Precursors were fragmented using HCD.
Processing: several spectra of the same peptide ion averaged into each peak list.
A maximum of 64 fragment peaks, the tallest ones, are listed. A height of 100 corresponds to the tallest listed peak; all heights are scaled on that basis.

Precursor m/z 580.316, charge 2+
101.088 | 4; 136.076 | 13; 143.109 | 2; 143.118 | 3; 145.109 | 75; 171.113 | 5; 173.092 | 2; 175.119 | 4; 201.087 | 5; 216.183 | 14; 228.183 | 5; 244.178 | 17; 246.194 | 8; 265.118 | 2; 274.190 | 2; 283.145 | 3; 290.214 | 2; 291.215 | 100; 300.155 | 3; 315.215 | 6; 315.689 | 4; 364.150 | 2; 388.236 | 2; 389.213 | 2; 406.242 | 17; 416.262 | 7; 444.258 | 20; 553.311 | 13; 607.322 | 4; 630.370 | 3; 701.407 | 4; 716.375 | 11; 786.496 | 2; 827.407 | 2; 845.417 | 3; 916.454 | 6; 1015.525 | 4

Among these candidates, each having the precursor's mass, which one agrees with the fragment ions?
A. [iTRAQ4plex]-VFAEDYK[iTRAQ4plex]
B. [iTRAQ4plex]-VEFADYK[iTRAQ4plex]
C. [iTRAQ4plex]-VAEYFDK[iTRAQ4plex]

Answer: C ([iTRAQ4plex]-VAEYFDK[iTRAQ4plex]). The b and y ion matches total 3 for A, 3 for B and 10 for C.

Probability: 99%
Annotation:
136.076  imm(Y)
145.109  intact tag
173.092  internal AE-CO
201.087  internal AE
216.183  a1
244.178  b1
274.190  y1-NH3
291.215  y1
315.215  b2
364.150  internal AEY
388.236  y2-H2O
389.213  y2-NH3
406.242  y2
416.262  a3
444.258  b3
553.311  y3
607.322  b4
716.375  y4
827.407  y5-H2O
845.417  y5
916.454  y6